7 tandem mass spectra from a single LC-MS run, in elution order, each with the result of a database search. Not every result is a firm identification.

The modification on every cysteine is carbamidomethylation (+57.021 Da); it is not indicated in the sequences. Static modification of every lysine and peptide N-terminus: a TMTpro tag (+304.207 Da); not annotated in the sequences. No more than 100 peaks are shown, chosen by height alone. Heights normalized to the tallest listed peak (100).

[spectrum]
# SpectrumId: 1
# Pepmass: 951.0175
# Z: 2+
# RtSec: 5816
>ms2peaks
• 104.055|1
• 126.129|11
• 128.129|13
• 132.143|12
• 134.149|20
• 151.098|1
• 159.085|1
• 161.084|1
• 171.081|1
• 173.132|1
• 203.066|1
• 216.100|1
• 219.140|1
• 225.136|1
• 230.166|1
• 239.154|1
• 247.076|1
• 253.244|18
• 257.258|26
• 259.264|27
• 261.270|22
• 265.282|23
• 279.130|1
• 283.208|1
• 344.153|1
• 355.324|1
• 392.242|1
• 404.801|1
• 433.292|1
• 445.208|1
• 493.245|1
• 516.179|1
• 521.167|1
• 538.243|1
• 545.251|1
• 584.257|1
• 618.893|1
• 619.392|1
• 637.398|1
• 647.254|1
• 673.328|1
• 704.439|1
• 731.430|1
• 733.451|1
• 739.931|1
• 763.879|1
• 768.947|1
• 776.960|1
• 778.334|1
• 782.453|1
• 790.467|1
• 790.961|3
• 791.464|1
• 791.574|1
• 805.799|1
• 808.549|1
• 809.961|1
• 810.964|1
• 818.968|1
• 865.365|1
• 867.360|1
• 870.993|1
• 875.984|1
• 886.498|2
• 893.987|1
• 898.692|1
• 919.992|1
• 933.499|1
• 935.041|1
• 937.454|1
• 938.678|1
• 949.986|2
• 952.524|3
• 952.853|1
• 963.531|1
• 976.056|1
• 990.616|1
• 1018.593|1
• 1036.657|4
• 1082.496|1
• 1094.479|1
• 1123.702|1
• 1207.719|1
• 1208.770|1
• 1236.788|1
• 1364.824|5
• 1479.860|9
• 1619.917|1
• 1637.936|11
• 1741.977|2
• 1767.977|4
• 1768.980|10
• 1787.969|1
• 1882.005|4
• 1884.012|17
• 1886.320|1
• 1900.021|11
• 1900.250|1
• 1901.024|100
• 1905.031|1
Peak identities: [(104.055, "immonium M"), (126.129, "reporter ion"), (128.129, "reporter ion"), (132.143, "reporter ion"), (134.149, "reporter ion"), (247.076, "y2-NH3"), (618.893, "b6 2+"), (619.392, "b6 2+ isotope"), (647.254, "y6-H2O"), (731.430, "b8-H2O 2+"), (778.334, "y7"), (782.453, "b9-NH3 2+"), (790.961, "b9 2+"), (791.464, "b9 2+ isotope"), (808.549, "b2"), (865.365, "y8"), (875.984, "b11-H2O 2+"), (1036.657, "b4"), (1123.702, "b5"), (1236.788, "b6"), (1364.824, "b7"), (1479.860, "b8"), (1619.917, "b10-H2O"), (1637.936, "b10"), (1768.980, "b11"), (1901.024, "prec")]
Sequence: AKLDSLQDTGMN
Estimated confidence: 0.90
Theoretical neutral mass: 1900.0221 Da; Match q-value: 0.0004

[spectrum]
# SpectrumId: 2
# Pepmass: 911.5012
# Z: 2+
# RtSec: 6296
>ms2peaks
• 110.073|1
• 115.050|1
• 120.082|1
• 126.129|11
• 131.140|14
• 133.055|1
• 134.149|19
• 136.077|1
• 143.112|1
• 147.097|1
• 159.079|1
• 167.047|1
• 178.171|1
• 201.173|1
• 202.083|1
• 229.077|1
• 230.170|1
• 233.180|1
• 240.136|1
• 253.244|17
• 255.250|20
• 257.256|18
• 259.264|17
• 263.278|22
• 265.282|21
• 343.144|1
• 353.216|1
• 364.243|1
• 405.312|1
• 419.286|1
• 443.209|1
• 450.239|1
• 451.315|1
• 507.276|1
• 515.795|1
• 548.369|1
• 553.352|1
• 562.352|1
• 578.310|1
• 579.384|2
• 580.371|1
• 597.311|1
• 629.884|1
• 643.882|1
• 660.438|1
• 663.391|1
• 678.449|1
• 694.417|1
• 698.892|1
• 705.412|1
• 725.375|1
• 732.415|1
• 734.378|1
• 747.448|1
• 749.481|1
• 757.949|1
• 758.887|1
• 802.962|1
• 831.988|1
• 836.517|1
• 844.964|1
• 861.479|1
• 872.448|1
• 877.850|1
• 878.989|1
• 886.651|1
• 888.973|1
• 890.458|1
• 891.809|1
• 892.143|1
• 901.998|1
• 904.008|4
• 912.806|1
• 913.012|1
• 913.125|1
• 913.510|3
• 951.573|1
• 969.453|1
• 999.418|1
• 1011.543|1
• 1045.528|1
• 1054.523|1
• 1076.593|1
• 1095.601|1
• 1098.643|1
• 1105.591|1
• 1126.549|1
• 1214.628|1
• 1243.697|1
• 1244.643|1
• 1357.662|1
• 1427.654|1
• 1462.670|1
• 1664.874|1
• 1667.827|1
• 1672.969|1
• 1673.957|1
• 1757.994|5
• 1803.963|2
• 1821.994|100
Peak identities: [(120.082, "immonium F"), (126.129, "reporter ion"), (131.140, "reporter ion"), (134.149, "reporter ion"), (451.315, "y1"), (507.276, "b2"), (562.352, "y2-NH3"), (578.310, "b3"), (579.384, "y2"), (660.438, "y3-H2O"), (678.449, "y3"), (725.375, "b4"), (749.481, "y4"), (836.517, "y5"), (872.448, "b5"), (969.453, "b6-NH3"), (1126.549, "b8-H2O"), (1821.994, "prec")]
Sequence: SDAFFNSAVQK
Estimated confidence: 0.90
Theoretical neutral mass: 1820.9918 Da; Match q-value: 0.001; Taxon: Cricetulus griseus

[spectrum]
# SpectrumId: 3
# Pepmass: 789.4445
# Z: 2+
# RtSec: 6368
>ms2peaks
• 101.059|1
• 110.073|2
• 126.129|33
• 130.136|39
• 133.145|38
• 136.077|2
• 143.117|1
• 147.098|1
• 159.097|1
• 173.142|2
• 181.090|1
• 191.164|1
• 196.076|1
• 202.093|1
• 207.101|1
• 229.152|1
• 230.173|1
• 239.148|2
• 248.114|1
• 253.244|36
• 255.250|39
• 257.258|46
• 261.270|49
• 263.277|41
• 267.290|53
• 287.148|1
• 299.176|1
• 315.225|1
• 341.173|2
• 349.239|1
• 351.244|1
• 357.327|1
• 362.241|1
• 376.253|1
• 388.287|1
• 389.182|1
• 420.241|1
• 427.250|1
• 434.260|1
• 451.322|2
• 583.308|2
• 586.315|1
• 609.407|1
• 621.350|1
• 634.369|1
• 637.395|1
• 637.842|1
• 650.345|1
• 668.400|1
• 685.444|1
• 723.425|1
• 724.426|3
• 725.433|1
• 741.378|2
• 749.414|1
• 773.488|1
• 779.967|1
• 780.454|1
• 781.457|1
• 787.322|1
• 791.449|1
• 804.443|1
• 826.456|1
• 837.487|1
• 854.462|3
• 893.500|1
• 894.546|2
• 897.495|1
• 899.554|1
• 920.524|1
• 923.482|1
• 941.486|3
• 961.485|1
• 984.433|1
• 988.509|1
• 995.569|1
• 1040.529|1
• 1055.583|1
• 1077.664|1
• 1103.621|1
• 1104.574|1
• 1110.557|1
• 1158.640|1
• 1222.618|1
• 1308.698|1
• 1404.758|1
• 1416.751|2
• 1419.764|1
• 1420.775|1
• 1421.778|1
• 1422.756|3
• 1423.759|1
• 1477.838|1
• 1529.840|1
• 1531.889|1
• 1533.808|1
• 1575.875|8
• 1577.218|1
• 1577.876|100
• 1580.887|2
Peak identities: [(126.129, "reporter ion"), (130.136, "reporter ion"), (133.145, "reporter ion"), (136.077, "immonium Y"), (420.241, "b1"), (451.322, "y1"), (583.308, "b2"), (637.395, "y2"), (724.426, "y3"), (725.433, "y3 isotope"), (741.378, "b4"), (780.454, "prec-H2O 2+"), (854.462, "b5"), (894.546, "y5"), (923.482, "b6-H2O"), (941.486, "b6"), (995.569, "y6"), (1158.640, "y7"), (1577.876, "prec")]
Sequence: DYTGISWK
Estimated confidence: 0.85
Alternative assignments: another sequence or form (0.15)
Theoretical neutral mass: 1576.8746 Da; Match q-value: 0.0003; Taxon: Cricetulus griseus

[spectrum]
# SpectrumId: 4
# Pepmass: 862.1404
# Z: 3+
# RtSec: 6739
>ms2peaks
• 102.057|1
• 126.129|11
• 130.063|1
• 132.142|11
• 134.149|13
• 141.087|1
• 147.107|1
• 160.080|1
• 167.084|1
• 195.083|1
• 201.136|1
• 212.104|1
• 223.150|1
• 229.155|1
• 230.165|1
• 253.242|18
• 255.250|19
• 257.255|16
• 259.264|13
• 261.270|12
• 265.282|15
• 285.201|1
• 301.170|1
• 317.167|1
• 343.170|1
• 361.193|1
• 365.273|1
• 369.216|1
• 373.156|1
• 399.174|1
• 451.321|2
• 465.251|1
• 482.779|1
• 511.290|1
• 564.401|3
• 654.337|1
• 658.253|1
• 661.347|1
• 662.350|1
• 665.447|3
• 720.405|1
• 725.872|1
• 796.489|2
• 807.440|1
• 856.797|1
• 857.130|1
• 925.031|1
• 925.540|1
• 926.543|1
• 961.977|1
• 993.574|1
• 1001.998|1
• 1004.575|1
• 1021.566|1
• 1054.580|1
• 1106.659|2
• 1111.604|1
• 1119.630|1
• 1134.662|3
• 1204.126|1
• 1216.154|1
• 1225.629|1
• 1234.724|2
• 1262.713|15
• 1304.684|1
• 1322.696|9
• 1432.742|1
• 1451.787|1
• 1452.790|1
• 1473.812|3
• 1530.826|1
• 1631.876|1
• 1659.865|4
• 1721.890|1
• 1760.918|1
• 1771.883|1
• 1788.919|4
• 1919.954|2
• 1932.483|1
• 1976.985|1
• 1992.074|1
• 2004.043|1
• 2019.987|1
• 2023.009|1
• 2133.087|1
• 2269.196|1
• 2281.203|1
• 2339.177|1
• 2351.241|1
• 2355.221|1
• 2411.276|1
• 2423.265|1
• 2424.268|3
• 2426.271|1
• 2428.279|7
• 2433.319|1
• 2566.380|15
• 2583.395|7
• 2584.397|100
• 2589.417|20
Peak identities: [(126.129, "reporter ion"), (132.142, "reporter ion"), (134.149, "reporter ion"), (369.216, "b3 2+"), (451.321, "y1"), (482.779, "b5 2+"), (511.290, "b6 2+"), (564.401, "y2"), (665.447, "y3"), (720.405, "b3-NH3"), (725.872, "y10 2+"), (796.489, "y4"), (925.540, "y5"), (926.543, "y5 isotope"), (993.574, "a6"), (1001.998, "b15-H2O 2+"), (1021.566, "b6"), (1054.580, "y6"), (1106.659, "a7"), (1111.604, "y7"), (1134.662, "b7"), (1225.629, "y8"), (1234.724, "a8"), (1262.713, "b8"), (1304.684, "y9-H2O"), (1322.696, "y9"), (1432.742, "y10-H2O"), (1473.812, "b10"), (1530.826, "b11"), (1631.876, "a12"), (1659.865, "b12"), (1760.918, "a13"), (1771.883, "b13-NH3"), (1788.919, "b13"), (1919.954, "b14"), (2584.397, "prec")]
Sequence: RFEVQGLQPNGEEMTLK
Estimated confidence: 0.99
Theoretical neutral mass: 2583.3976 Da; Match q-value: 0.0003; Taxon: Cricetulus griseus

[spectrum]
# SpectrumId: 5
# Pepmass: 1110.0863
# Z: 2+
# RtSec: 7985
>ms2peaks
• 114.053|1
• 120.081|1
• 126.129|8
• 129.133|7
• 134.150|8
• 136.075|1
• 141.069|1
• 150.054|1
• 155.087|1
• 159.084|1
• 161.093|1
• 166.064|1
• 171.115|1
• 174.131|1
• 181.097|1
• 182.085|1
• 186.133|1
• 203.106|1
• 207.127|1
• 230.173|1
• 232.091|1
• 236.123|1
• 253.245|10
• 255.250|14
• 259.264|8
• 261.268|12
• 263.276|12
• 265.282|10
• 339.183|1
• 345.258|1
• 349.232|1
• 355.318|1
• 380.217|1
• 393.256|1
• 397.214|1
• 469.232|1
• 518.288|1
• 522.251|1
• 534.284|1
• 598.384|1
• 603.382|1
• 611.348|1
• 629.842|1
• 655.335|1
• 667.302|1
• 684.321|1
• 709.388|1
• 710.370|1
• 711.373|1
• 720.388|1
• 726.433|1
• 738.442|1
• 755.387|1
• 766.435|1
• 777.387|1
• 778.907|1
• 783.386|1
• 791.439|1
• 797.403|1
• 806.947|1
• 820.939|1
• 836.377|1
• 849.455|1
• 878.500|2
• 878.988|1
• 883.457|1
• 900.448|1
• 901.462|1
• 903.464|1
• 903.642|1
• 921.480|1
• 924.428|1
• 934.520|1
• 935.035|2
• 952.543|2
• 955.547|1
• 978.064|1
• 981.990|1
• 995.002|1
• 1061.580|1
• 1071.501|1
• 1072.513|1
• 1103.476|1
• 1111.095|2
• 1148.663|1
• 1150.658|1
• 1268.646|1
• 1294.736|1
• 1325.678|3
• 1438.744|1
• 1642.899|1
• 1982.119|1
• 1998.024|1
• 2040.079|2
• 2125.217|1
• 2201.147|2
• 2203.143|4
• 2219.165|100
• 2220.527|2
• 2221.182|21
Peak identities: [(120.081, "immonium F"), (126.129, "reporter ion"), (129.133, "reporter ion"), (134.150, "reporter ion"), (534.284, "b3"), (598.384, "y2"), (726.433, "y3"), (777.387, "b5-H2O"), (924.428, "b6"), (934.520, "y5-H2O"), (952.543, "y5"), (1071.501, "b7"), (1148.663, "y7"), (2219.165, "prec")]
Sequence: GGDFNEFPVPEQFK
Estimated confidence: 0.60
Alternative assignments: another sequence or form (0.40)

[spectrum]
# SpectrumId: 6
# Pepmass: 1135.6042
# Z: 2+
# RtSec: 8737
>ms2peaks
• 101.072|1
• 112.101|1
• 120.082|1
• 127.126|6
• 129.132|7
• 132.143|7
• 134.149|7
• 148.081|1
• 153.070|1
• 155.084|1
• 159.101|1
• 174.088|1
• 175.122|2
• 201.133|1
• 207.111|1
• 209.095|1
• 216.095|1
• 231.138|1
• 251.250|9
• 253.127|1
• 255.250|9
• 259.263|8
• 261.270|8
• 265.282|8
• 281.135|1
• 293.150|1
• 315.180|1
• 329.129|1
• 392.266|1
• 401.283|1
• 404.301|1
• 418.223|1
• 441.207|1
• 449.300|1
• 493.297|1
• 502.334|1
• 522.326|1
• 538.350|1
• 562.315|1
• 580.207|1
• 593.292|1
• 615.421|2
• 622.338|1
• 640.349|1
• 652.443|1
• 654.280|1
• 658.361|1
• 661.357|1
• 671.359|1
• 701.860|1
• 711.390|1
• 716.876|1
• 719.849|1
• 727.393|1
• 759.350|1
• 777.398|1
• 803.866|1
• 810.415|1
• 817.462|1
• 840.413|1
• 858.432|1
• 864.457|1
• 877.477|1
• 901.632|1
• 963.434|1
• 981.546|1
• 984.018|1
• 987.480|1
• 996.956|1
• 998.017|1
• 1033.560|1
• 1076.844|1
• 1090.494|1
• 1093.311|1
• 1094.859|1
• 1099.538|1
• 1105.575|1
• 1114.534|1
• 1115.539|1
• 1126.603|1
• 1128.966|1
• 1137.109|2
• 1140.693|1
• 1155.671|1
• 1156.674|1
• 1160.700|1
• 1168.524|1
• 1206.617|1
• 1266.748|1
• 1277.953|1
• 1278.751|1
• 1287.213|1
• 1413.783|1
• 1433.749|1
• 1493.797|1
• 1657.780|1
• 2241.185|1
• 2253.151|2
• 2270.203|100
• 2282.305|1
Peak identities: [(101.072, "immonium Q"), (120.082, "immonium F"), (127.126, "reporter ion"), (129.132, "reporter ion"), (132.143, "reporter ion"), (134.149, "reporter ion"), (175.122, "y1"), (401.283, "y3"), (493.297, "b2"), (502.334, "y4"), (615.421, "y5"), (727.393, "b4"), (840.413, "b5-H2O"), (858.432, "b5"), (987.480, "b6"), (1115.539, "b7"), (1126.603, "prec-H2O 2+"), (1155.671, "y11"), (1156.674, "y11 isotope"), (2270.203, "prec")]
Sequence: STFSMEQPGGTLDLTLIR
Estimated confidence: 0.60
Alternative assignments: another sequence or form (0.40)

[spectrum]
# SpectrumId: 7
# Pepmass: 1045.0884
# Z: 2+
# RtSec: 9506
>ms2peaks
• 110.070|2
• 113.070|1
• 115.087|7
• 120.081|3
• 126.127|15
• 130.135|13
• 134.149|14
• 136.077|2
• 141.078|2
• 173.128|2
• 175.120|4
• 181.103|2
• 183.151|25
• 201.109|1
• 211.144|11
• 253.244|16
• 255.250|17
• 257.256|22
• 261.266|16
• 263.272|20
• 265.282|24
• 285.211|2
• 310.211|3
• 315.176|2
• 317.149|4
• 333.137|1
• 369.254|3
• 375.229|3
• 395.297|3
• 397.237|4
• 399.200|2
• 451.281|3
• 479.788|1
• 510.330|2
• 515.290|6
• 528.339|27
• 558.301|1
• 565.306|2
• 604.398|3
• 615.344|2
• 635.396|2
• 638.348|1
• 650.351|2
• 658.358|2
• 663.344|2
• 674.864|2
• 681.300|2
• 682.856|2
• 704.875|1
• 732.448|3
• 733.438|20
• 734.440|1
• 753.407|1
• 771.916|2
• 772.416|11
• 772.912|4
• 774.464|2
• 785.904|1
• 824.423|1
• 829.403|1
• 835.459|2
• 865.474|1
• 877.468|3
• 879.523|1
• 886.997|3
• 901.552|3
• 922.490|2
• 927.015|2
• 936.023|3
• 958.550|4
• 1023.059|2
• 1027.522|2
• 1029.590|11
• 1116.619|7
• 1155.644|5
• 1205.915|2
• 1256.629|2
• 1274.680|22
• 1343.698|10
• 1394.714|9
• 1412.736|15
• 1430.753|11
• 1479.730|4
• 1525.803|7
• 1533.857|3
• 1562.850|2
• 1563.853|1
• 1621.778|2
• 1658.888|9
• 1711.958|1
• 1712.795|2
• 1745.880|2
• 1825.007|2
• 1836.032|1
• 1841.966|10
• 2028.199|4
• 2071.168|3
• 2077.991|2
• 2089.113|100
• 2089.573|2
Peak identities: [(126.127, "reporter ion"), (130.135, "reporter ion"), (134.149, "reporter ion"), (310.211, "int PLV"), (333.137, "int SGTS"), (510.330, "y5-H2O"), (528.339, "y5"), (604.398, "b3"), (733.438, "b4"), (734.440, "b4 isotope"), (958.550, "b6"), (1029.590, "b7"), (1116.619, "b8"), (1274.680, "b10"), (1343.698, "b11-H2O"), (1430.753, "b12-H2O"), (1658.888, "b14")]
Sequence: VTVEPQASGTSSLPLVSL
Estimated confidence: 0.90
Theoretical neutral mass: 2088.1639 Da; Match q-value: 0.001

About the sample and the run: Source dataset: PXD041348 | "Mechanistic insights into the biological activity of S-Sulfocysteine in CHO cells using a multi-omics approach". The sample material stems from Cricetulus griseus. Protein cleavage by trypsin. The instrument used was timsTOF Pro.